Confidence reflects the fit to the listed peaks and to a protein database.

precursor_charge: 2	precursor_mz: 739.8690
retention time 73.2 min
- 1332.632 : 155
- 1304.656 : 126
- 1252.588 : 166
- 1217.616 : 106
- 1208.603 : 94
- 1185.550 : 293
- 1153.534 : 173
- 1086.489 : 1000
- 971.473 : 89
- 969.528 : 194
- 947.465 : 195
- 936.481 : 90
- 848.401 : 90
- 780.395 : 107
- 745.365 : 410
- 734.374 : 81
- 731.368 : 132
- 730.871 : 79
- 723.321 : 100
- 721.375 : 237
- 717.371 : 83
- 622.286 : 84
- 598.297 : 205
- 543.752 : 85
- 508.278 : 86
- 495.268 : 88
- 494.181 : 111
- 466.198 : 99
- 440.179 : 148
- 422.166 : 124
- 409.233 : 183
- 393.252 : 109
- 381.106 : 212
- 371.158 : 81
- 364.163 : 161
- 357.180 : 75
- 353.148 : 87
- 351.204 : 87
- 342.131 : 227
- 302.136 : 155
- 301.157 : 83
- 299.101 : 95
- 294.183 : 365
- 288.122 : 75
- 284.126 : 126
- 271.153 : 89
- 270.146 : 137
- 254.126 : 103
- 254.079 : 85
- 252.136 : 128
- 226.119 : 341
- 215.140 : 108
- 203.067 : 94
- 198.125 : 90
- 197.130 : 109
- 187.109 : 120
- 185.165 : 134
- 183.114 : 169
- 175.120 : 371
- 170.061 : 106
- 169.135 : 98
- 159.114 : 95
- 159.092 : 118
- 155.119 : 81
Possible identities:
* NRPTEFPEDVFK: 99%
Monoisotopic mass: 1477.7201 Da; Precursor error: +2.2 ppm; Matched intensity: 38%; Cleavages seen: 7 of 11; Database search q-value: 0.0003; Observed mass: 1477.723 Da
Identified fragments:
254.126	b2-NH3
271.153	b2
294.183	y2
342.131	internal PED
393.252	y3
508.278	y4
543.752	b9^2
598.297	b5
717.371	a6
730.871	parent-H2O^2
731.368	parent-NH3^2
734.374	y6
745.365	b6
971.473	b8
1086.489	b9
1185.550	b10
1208.603	y10
1332.632	b11

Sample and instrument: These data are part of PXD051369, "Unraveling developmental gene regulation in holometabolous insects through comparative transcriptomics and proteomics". Origin (species): Bombyx mori. Conditions of this sample: material: whole animal; time: pupa, day 3 post-pupation; stage: pupa. Protease used: trypsin. Measured on Orbitrap Exploris 480 (HCD).